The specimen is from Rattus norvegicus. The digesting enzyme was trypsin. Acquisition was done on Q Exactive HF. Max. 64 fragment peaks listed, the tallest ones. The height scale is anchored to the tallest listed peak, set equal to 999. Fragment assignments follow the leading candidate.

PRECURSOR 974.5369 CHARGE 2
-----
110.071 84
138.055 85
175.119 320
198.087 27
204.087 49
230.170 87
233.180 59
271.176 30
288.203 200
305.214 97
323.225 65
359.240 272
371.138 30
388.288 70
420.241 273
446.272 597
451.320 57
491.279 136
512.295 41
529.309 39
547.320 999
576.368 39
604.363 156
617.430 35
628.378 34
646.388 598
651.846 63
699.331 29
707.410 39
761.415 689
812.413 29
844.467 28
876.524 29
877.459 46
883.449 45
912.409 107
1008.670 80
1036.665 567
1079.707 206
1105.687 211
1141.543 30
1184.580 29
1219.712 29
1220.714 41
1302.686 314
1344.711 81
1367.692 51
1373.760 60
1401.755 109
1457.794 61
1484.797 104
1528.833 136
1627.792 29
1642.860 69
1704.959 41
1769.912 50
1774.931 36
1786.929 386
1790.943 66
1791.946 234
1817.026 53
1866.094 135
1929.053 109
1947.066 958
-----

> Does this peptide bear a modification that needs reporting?
Yes - a TMTpro tag on the N-terminus, a TMTpro tag on K4 and trioxidation on C5.

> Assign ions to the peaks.
175.119 y1
288.203 y2
359.240 y3
446.272 y4
547.320 y5
646.388 y6
761.415 y7
912.409 y8
1344.711 y9
1457.794 y10
1528.833 y11
420.241 b1
491.279 b2
604.363 b3
1036.665 b4
1302.686 b6
651.846 b6^2
1401.755 b7
271.176 y2-NH3
529.309 y5-H2O
628.378 y6-H2O
1484.797 b8-H2O
1642.860 b10-H2O
576.368 a3
1008.670 a4
1373.760 a7
617.430 int ALK(tmtpro)
699.331 int K(tmtpro)C(triox)D
812.413 int LK(tmtpro)C(triox)D
305.214 tag ion

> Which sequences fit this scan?
#1 (tmtpro)-DALK(tmtpro)C(triox)DVTSALR, probability 0.90

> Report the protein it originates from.
Neurofilament heavy polypeptide (Nefh, P16884), residues 257 to 268.

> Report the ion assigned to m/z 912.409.
m/z 912.409 corresponds to y8, i.e. the last 8 residues (CDVTSALR), charge 1+.